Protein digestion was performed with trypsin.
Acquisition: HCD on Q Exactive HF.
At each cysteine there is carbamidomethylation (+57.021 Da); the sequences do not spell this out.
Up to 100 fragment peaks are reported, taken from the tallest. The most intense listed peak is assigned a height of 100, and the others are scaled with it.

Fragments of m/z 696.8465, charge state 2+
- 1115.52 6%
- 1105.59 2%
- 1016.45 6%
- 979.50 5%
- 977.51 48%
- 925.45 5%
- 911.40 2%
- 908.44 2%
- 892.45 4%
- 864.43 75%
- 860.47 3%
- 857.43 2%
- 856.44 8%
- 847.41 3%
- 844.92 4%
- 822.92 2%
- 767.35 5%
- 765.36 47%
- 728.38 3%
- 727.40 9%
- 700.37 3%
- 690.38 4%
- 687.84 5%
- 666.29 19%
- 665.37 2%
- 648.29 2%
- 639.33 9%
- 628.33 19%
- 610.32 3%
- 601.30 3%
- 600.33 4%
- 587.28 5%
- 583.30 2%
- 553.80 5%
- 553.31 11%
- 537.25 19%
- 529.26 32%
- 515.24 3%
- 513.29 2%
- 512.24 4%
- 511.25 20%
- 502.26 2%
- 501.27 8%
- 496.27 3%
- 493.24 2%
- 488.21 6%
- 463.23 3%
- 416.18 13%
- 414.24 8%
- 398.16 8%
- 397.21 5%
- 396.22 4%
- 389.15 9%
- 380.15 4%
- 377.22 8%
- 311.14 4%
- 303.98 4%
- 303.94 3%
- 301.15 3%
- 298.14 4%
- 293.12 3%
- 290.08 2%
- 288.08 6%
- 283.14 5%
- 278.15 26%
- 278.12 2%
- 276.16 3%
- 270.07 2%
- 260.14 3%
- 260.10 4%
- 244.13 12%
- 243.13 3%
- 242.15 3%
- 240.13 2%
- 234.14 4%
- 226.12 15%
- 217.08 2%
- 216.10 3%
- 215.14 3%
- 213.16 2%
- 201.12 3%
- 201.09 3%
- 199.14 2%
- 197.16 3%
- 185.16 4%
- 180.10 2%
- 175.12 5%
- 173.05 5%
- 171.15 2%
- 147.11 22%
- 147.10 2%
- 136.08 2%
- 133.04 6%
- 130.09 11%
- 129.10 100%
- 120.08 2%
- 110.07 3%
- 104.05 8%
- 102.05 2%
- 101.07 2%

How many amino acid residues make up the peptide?
The peptide is 12 residues long.

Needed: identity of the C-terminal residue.
That is lysine (K).

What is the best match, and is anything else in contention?
DGDKLVVECVMK [99%]

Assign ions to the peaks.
[(147.11, "y1"), (278.15, "y2"), (377.22, "y3"), (537.25, "y4"), (666.29, "y5"), (765.36, "y6"), (864.43, "y7"), (977.51, "y8"), (553.31, "y9 2+"), (639.33, "y11 2+"), (173.05, "b2"), (288.08, "b3"), (416.18, "b4"), (529.26, "b5"), (628.33, "b6"), (727.40, "b7"), (856.44, "b8"), (129.10, "y1-H2O"), (130.09, "y1-NH3"), (260.14, "y2-H2O"), (648.29, "y5-H2O"), (270.07, "b3-H2O"), (398.16, "b4-H2O"), (511.25, "b5-H2O"), (610.32, "b6-H2O"), (501.27, "a5"), (687.84, "parent-H2O 2+"), (171.15, "internal-VV-CO"), (185.16, "internal-LV-CO"), (199.14, "internal-VV"), (213.16, "internal-LV"), (244.13, "internal-DK"), (260.10, "internal-CV"), (290.08, "internal-EC"), (301.15, "internal-GDK"), (389.15, "internal-VEC"), (414.24, "internal-GDKL"), (102.05, "imm. E"), (104.05, "imm. M"), (133.04, "imm. C(cam)")]

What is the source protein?
Fatty acid-binding protein, adipocyte (Fabp4, P04117), residues 110 to 121.